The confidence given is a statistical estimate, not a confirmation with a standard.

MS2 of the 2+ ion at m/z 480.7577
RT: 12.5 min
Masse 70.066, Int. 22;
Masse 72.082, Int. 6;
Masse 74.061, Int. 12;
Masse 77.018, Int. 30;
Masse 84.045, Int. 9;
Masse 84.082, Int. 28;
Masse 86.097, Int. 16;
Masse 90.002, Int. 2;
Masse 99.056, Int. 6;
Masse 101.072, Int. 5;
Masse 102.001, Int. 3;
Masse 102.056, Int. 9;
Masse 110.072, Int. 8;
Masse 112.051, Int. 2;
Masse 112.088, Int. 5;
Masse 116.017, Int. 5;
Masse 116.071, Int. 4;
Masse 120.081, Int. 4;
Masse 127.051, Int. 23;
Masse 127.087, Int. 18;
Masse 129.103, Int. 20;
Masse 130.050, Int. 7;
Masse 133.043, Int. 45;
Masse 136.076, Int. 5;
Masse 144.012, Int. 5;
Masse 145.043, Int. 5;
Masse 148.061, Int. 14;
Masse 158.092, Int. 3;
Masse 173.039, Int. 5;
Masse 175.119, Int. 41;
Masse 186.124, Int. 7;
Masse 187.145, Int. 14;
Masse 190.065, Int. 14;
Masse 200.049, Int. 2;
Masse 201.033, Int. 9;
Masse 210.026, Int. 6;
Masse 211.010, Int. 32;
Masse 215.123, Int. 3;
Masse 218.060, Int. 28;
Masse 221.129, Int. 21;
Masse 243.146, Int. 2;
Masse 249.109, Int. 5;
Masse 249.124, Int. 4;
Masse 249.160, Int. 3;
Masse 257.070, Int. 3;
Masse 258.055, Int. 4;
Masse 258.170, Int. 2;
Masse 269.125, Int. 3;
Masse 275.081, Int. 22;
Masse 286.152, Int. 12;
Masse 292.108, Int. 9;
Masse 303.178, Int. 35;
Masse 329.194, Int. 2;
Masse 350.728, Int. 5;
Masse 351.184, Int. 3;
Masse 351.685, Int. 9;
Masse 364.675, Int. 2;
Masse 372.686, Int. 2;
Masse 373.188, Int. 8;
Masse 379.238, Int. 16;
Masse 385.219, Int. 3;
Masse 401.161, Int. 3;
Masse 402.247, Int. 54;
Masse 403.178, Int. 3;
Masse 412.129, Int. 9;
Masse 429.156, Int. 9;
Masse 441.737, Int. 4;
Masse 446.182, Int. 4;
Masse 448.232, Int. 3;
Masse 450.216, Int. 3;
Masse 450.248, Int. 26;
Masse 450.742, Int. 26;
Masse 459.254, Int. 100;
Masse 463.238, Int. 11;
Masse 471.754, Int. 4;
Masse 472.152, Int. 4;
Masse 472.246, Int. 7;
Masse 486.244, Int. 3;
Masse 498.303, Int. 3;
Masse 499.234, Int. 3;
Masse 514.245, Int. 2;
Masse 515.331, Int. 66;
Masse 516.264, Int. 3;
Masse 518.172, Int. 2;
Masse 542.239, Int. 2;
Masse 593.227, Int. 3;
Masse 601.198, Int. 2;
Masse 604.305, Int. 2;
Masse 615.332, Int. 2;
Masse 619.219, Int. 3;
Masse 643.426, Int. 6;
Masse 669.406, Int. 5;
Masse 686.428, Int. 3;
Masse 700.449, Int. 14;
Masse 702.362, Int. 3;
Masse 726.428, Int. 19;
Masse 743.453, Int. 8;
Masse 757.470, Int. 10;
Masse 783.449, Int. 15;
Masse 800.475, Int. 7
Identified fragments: y1 +R at 175.119 | y2 +Q at 303.178 | y3 +V at 402.247 | y4 +L at 515.331 | y4²⁺ at 258.170 | y5 +K(carb) at 686.428 | y6 +G at 743.453 | y7 +G at 800.475 | b2 +C(cam)G at 218.060 | b3 +G at 275.081 | b4 +K(carb) at 446.182 | y1-NH3 at 158.092 | y2-NH3 at 286.152 | y3-NH3 at 385.219 | y4-NH3 at 498.303 | y5-NH3 at 669.406 | y6-NH3 at 726.428 | y7-NH3 at 783.449 | b2-H2O at 200.049 | b3-H2O at 257.070 | b4-NH3 at 429.156 | b5-NH3 at 542.239 | a1 at 133.043 | a2 at 190.065 | precursor-H2O²⁺ at 471.754 | precursor-NH3²⁺ at 472.246 | immonium V at 72.082 | immonium Q-NH3 at 84.045 | immonium L/I at 86.097 | immonium Q at 101.072 | immonium R-NH3 at 112.088
Top candidate: C(cam)GGK(carb)LVQR 90%
PTMs: carbamidomethylation on C1 and carbamylation on K4
Elemental formula: C38H69N15O12S
Backbone bonds with an ion: 7 of 7
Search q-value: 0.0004
Protein match: Adenylate kinase (adk, A0A0S4KQT4)
Measured neutral mass: 959.501 Da
Order not shown by the fragments: none

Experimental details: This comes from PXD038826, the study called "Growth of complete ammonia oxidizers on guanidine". organism=Candidatus Nitrospira inopinata. The enzyme used for digestion was trypsin. Instrument and fragmentation method: Q Exactive HF, HCD.